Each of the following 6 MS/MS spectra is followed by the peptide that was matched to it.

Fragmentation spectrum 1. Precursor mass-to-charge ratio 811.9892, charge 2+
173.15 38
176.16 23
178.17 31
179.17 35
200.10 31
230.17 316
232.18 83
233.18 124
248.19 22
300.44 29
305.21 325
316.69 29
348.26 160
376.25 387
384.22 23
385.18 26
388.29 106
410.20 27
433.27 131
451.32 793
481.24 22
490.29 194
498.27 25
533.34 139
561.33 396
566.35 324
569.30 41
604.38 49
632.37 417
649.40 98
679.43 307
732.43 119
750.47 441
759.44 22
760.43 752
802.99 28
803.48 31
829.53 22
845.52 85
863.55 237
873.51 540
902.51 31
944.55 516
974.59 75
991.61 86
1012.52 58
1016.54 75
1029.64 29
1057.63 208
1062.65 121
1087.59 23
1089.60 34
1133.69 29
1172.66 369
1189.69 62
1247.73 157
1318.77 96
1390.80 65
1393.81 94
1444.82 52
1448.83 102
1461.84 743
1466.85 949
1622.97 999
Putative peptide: (+304.21)-AGGAAQLALDK(+304.21) (confident, 99%)
Error: -0.6 ppm
From protein: Very long-chain specific acyl-CoA dehydrogenase, mitochondrial (ACADVL, P49748)
Position in protein: 41-51
Interpreted peaks:
ion	m/z
y1	451.32
y2	566.35
y3	679.43
y4	750.47
y5	863.55
y6	991.61
y7	1062.65
y8	1133.69
y10	1247.73
b1	376.25
b2	433.27
b3	490.29
b4	561.33
b5	632.37
b6	760.43
b7	873.51
b8	944.55
b9	1057.63
b10	1172.66
y6-NH3	974.59
a1	348.26
a4	533.34
a5	604.38
a6	732.43
a7	845.52
a9	1029.64
precursor-H2O++	802.99
precursor-NH3++	803.48
precursor	1622.97
int. AQ	200.10
int. AAQL	384.22
cleaved tag	305.21

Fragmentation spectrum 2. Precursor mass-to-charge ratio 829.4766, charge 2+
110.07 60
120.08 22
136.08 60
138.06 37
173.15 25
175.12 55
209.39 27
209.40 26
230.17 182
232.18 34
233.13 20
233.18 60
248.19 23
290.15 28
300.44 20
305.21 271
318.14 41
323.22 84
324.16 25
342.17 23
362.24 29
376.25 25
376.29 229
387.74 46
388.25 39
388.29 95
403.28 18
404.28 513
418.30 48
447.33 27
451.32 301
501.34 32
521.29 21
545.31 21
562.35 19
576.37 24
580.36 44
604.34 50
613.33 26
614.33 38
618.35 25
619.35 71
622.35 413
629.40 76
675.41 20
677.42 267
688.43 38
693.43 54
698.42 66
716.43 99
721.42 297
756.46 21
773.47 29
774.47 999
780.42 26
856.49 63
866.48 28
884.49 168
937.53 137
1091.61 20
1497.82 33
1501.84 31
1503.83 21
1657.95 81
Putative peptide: (+304.21)-VW(+31.99)VYPPEK(+304.21) (probable, 90%)
Error: +0.8 ppm
From protein: Hemopexin (HPX, P02790)
Position in protein: 116-123
Interpreted peaks:
ion	m/z
y1	451.32
y2	580.36
y3	677.42
y4	774.47
y4++	387.74
y5	937.53
b1	404.28
b2	622.35
b3	721.42
b4	884.49
y2-H2O	562.35
y4-H2O	756.46
b2-H2O	604.34
b4-H2O	866.48
a1	376.29
a3	693.43
a4	856.49
precursor	1657.95
int. W(+31.99)V-CO	290.15
int. W(+31.99)V	318.14
int. PPE	324.16
imm. Y	136.08
cleaved tag	305.21

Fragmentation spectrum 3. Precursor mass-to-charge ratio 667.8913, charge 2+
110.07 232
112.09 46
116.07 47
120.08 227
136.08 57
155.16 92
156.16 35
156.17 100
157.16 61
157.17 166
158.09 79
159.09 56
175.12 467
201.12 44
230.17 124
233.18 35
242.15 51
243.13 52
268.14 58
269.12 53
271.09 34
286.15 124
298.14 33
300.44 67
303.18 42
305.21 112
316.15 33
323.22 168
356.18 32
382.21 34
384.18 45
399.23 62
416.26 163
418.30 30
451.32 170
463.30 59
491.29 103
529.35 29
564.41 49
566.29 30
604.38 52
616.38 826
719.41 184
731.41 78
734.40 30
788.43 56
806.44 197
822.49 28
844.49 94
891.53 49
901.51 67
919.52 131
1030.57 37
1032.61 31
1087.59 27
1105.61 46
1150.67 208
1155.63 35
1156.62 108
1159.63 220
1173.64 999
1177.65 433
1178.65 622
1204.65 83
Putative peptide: (+304.21)-WIDSIIQR (confident, 99%)
Error: +0.1 ppm
From protein: Neutrophil elastase (ELANE, P08246)
Position in protein: 241-248
Interpreted peaks:
ion	m/z
y1	175.12
y2	303.18
y3	416.26
y4	529.35
y5	616.38
y6	731.41
y7	844.49
b1	491.29
b2	604.38
b3	719.41
b4	806.44
b5	919.52
b6	1032.61
y1-NH3	158.09
y2-NH3	286.15
y3-NH3	399.23
b4-H2O	788.43
b5-H2O	901.51
a1	463.30
a5	891.53
int. IDS-H2O	298.14
int. IDS	316.15
imm. R-NH3	112.09
imm. W	159.09
cleaved tag	305.21

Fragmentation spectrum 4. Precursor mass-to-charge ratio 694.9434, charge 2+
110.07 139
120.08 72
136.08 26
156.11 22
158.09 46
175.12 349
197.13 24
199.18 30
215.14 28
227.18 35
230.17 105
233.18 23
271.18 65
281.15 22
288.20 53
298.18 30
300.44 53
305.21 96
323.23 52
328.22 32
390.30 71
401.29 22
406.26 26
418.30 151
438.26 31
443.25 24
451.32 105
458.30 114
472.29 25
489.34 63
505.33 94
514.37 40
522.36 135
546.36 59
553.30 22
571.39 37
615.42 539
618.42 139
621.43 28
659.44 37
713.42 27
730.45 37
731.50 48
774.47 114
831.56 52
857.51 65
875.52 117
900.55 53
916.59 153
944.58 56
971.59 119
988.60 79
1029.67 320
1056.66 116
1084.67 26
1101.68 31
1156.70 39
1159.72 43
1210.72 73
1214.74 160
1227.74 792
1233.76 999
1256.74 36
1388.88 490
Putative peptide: (+304.21)-LAGIDTLLIR (confident, 99%)
Error: -0.1 ppm
From protein: Basement membrane-specific heparan sulfate proteoglycan core protein (HSPG2, P98160)
Position in protein: 1081-1090
Interpreted peaks:
ion	m/z
y1	175.12
y2	288.20
y3	401.29
y4	514.37
y5	615.42
y6	730.45
y8	900.55
y9	971.59
b1	418.30
b2	489.34
b3	546.36
b4	659.44
b5	774.47
b6	875.52
b7	988.60
b8	1101.68
y1-NH3	158.09
y2-NH3	271.18
y6-NH3	713.42
b6-H2O	857.51
a1	390.30
precursor	1388.88
int. TLL	328.22
int. IDTL	443.25
cleaved tag	305.21

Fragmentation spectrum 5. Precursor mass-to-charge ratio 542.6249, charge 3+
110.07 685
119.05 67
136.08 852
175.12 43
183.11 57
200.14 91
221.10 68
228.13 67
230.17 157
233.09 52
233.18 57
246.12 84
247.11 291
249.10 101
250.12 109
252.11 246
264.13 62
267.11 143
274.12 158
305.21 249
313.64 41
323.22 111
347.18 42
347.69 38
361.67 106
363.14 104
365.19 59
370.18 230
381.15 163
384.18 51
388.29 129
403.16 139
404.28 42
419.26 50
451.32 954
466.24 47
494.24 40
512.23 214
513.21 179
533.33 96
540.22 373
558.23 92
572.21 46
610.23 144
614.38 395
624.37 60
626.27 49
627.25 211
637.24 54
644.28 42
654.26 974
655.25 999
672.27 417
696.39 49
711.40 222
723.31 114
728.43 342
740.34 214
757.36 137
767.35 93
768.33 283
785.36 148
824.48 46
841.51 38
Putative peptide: QYEHNIINYK(+304.21) (confident, 99%)
Error: -0.3 ppm
From protein: Alpha-actinin-2 (ACTN2, P35609)
Position in protein: 680-689
Interpreted peaks:
ion	m/z
y1	451.32
y2	614.38
y3	728.43
y4	841.51
b4	558.23
b5	672.27
b6	785.36
y3-NH3	711.40
y4-NH3	824.48
b2-H2O	274.12
b3-H2O	403.16
b4-H2O	540.22
b5-H2O	654.26
b5-NH3	655.25
b6-H2O	767.35
b6-NH3	768.33
b6-H2O++	384.18
a2	264.13
a5	644.28
a6	757.36
int. NI-CO	200.14
int. NI	228.13
int. EH-H2O	249.10
int. HN	252.11
int. EH	267.11
int. EHN-H2O	363.14
int. HNI	365.19
int. EHN	381.15
int. EHNI	494.24
imm. H	110.07
imm. Y	136.08
cleaved tag	305.21

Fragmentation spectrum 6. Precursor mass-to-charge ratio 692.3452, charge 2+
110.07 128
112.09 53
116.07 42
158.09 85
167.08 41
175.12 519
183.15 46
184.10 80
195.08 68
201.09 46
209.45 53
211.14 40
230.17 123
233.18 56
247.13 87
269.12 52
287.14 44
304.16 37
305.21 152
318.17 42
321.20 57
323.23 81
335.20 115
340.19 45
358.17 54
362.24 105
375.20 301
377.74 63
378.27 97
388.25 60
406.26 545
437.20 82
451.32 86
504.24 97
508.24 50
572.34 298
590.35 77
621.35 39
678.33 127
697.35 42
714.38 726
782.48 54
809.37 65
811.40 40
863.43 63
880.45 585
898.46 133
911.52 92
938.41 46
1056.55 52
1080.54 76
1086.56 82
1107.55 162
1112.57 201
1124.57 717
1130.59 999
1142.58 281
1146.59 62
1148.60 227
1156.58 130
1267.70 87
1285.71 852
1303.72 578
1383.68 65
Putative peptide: (+304.21)-TPS(+79.97)PIEAER (probable, 95%) or (+304.21)-T(+79.97)PSPIEAER (unlikely, 5%)
The peaks do not settle the modification site.
Error: -0.7 ppm
From protein: Titin (TTN, Q8WZ42)
Position in protein: 12007-12015
Interpreted peaks (top candidate):
ion	m/z
y1	175.12
y2	304.16
y3	375.20
y4	504.24
y6	714.38
b1	406.26
b5	880.45
y1-NH3	158.09
y2-NH3	287.14
y3-NH3	358.17
y6-NH3	697.35
b3-H3PO4	572.34
b5-H3PO4	782.48
b6-H3PO4	911.52
a1	378.27
precursor	1383.68
int. PIE	340.19
imm. R-NH3	112.09
cleaved tag	305.21

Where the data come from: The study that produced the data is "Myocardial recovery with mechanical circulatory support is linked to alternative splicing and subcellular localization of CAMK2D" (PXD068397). The sample analysed here came from Homo sapiens. Digested with trypsin. Acquired on Q Exactive HF-X. Multiply charged fragments may be listed at their singly charged m/z, since the data were charge-deconvoluted.